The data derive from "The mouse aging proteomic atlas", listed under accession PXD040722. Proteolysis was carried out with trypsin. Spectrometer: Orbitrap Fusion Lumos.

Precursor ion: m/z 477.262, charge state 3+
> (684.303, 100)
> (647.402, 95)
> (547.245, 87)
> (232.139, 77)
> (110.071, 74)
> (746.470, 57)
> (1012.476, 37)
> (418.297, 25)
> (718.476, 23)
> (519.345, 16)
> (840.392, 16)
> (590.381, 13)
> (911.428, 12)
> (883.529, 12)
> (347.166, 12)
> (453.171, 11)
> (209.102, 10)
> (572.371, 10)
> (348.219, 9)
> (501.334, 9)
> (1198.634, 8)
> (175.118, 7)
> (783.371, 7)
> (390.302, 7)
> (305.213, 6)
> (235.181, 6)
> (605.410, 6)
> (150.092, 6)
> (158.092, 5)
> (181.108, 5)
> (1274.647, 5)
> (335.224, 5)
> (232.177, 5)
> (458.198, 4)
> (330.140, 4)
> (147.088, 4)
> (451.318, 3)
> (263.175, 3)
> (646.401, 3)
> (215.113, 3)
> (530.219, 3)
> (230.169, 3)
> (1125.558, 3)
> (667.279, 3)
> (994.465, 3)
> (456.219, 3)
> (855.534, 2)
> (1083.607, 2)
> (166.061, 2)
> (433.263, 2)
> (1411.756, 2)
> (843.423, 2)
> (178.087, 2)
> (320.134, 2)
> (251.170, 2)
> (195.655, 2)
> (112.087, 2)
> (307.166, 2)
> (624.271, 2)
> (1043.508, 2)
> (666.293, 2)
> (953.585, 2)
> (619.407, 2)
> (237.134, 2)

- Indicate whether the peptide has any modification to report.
  Yes. To report: a TMTpro tag on the N-terminus.

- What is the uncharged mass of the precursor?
  Neutral mass = 3 × (m/z − 1.00728) = 1428.764 Da.

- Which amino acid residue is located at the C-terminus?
  Arginine, i.e. R.

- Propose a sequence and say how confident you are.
  (tmtpro)-ITQIHENDR 85%

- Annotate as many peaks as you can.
  647.40  b3
110.07  H immonium
1012.48  y8
418.30  b1
519.35  b2
911.43  y7
501.33  b2-H2O
175.12  y1
783.37  y6
390.30  a1
305.21  cleaved tag
158.09  y1-NH3
994.47  y8-H2O
456.22  y7++
112.09  R-NH3 immonium
619.41  a3

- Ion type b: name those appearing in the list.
  b1, b2 and b3.

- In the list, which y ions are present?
  y1, y6, y7 and y8.

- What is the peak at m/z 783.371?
  Ion: y6. m/z: 783.371. Corresponds to the last 6 residues (IHENDR), charge 1+.